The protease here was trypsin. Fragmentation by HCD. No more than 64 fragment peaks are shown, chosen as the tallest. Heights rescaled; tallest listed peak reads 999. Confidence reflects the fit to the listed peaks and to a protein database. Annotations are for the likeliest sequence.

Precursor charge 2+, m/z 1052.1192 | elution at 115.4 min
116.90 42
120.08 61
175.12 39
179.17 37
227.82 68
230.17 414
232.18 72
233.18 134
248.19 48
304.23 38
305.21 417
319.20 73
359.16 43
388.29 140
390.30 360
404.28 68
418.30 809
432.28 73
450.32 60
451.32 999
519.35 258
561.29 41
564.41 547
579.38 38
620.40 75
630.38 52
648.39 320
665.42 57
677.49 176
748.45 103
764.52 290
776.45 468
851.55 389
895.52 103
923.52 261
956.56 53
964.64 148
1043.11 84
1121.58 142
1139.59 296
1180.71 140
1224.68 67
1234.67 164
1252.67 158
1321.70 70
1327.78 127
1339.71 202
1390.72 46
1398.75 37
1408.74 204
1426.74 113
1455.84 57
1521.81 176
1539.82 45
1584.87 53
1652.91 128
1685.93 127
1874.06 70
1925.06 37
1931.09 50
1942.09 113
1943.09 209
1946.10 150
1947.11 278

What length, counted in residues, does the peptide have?
Residue count: 13.

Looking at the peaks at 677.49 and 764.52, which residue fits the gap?
That is a gap of 87.03, so it matches serine (S) (residue mass 87.03).

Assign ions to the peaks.
451.32 is y1, 564.41 is y2, 677.49 is y3, 764.52 is y4, 851.55 is y5, 964.64 is y6, 1180.71 is y8, 1327.78 is y9, 1455.84 is y10, 1584.87 is y11, 1685.93 is y12, 418.30 is b1, 519.35 is b2, 648.39 is b3, 776.45 is b4, 923.52 is b5, 1139.59 is b7, 1252.67 is b8, 1339.71 is b9, 1426.74 is b10, 1539.82 is b11, 1652.91 is b12, 630.38 is b3-18, 1121.58 is b7-18, 1234.67 is b8-18, 1321.70 is b9-18, 1408.74 is b10-18, 1521.81 is b11-18, 390.30 is a1, 620.40 is a3, 748.45 is a4, 895.52 is a5, 1224.68 is a8, 1398.75 is a10, 1043.11 is precursor-18(2+), 359.16 is int. TEQ, 120.08 is imm(F), 305.21 is whole tag

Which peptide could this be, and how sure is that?
(tmtpro)-ITEQFESLSSILK(tmtpro)
Conf.: high